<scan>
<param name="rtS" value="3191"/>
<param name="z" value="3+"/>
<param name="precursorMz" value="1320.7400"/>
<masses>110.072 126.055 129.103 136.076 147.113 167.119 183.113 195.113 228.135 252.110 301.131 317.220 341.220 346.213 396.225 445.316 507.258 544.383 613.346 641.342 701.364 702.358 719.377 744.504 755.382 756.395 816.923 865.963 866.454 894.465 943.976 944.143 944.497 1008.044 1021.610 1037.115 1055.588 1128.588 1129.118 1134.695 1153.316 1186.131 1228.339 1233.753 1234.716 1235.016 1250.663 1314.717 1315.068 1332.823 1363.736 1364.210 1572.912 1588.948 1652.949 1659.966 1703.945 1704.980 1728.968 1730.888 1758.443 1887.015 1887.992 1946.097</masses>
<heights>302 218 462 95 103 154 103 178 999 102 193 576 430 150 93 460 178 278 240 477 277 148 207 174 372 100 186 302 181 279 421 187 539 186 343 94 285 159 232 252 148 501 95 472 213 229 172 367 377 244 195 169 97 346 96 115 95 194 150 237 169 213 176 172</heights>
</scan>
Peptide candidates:
  INIYHNTASNTFRVVGVKLQDQQVVINYSIVKGLK via the M+1 peak, probability 80%
  INIYHNTASNTFRVVGVKLQDQ[+0.9840]QVVINYSIVKGLK, probability 5%
From protein: Ena/VASP-like protein (EVL, Q9UI08)
Position in protein: 36-70
Annotation (top candidate):
ion	m/z
imm(H)	110.072
y1-H2O	129.103
imm(Y)	136.076
y1	147.113
b2	228.135
int HN	252.110
int YH	301.131
y3	317.220
b3	341.220
y4	445.316
y5	544.383
a5	613.346
b5	641.342
y7	744.504
b6	755.382
b15 2+	865.963
b16 2+	894.465
b18 2+	1008.044
y9	1021.610
y18 2+	1037.115
b19-H2O 2+	1055.588
y10	1134.695
b21 2+	1186.131
y11	1233.753
prec-NH3 3+	1314.717
y12	1332.823
b24 2+	1363.736
y14	1588.948
y15	1703.945
b15	1730.888
b17	1887.015

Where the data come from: Sample: Homo sapiens. For digestion, trypsin was used. Fragmentation was done with HCD.